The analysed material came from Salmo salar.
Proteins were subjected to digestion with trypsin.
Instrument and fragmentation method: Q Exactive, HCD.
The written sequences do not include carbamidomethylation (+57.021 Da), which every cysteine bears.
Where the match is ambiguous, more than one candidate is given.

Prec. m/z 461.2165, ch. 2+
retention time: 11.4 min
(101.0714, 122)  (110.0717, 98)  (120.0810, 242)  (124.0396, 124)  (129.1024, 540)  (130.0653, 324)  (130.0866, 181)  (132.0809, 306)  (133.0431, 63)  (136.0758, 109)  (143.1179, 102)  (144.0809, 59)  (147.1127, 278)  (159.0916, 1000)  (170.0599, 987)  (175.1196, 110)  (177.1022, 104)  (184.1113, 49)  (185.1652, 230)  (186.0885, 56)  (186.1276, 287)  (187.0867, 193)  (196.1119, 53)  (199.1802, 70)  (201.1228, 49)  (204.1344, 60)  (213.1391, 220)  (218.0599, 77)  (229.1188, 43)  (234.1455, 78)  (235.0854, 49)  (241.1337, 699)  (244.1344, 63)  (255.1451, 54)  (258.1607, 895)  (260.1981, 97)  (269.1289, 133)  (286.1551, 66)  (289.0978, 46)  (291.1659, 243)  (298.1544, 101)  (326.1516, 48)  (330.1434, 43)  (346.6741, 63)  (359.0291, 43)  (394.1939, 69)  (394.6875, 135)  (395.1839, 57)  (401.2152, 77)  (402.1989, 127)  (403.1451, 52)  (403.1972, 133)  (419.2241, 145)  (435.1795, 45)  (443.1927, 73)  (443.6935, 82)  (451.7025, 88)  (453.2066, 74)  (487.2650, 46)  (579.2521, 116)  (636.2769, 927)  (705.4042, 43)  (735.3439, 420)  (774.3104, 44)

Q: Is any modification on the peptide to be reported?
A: No, there is none to report.

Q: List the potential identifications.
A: WVGCQGSK
Estimated probability: 99%
Other candidates: -

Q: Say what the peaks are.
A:
101.0714 imm(Q)
129.1024 y1-H2O
130.0866 y1-NH3
133.0431 imm(C(cam))
147.1127 y1
159.0916 imm(W)
234.1455 y2
258.1607 a2
286.1551 b2
291.1659 y3
401.2152 y4-H2O
402.1989 y4-NH3
419.2241 y4
579.2521 y5
636.2769 y6
735.3439 y7